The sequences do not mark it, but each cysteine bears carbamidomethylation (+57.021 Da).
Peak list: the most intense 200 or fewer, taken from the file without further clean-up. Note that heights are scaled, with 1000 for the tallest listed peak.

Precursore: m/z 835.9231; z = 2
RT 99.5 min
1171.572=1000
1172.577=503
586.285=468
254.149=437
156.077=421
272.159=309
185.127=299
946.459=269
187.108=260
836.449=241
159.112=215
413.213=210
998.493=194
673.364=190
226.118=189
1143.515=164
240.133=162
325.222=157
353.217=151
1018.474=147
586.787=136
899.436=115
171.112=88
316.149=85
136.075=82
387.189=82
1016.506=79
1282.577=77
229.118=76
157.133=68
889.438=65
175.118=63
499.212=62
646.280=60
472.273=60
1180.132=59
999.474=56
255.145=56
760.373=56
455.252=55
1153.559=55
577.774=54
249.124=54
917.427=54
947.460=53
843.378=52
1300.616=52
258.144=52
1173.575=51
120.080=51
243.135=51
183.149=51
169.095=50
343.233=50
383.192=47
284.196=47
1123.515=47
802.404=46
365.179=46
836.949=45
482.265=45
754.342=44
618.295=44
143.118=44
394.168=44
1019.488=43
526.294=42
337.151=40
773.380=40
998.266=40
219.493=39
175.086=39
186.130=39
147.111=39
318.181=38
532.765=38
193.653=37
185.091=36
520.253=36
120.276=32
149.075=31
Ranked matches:
- LASVEPQGSEFLGTVH - confident
Formula: C74H115N19O25
Precursor mass error: +0.3 ppm
Backbone bonds with an ion: 12 of 15
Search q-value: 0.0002
Protein: Basal cell adhesion molecule (Bcam, Q9R069)
Specificity: one end was not made by the enzyme
Residues whose order the peaks leave open: L1-A2, P6-Q7, G13-T14
Matched peaks: 120.080 Imm-F; 143.118 int LG-CO; 156.077 y1; 157.133 a2; 159.112 int SV-CO; 169.095 int SV-H2O; 171.112 int LG; 185.127 b2; 186.130 b2 13C; 187.108 int SV; 226.118 int PQ; 229.118 int VE; 240.133 int ASV-H2O; 254.149 b3-H2O; 255.145 y2; 258.144 int ASV; 272.159 b3; 316.149 int SVE; 318.181 int FLG; 353.217 b4-H2O; 387.189 int ASVE; 413.213 y4; 482.265 b5-H2O; 499.212 int PQGSE; 526.294 y5; 577.774 y11-NH3²⁺; 586.285 y11²⁺; 586.787 y11²⁺ 13C; 646.280 int PQGSEF; 673.364 y6; 802.404 y7; 889.438 y8; 946.459 y9; 947.460 y9 13C; 1153.559 y11-H2O; 1171.572 y11; 1172.577 y11 13C; 1173.575 y11 13C2; 1300.616 y12

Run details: The sample derives from Mus musculus. Recorded for this sample: strain: Pkd1 flox/flox; Pax8rtTA; TetOCre; material: primary kidney cell culture; extract: anti-Anks3 immunoprecipitate, 75 kDa gel band. Digestion protease: trypsin. Spectrometer: Q Exactive Plus.